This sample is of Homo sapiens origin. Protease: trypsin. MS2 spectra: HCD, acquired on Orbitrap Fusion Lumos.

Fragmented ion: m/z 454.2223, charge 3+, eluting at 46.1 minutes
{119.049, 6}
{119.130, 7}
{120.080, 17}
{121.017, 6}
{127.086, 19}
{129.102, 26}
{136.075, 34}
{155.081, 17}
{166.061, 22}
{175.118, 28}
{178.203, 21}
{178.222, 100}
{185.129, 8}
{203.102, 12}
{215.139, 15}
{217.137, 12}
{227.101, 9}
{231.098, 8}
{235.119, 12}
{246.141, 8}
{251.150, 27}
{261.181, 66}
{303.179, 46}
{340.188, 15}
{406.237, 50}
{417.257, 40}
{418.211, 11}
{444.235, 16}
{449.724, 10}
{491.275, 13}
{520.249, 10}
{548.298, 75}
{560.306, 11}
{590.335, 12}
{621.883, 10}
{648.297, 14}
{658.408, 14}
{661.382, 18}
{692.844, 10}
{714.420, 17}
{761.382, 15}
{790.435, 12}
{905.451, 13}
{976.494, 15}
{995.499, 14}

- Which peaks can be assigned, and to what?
    175.118 y1 +R
  417.257 y2 +K[GG]
  548.298 y3 +M
  661.382 y4 +L
  905.451 y6 +DE
  976.494 y7 +A
  155.081 b2 +GP
  127.086 a2

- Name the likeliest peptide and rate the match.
  1) GPTEADELMK[GG]R (confidence 99%)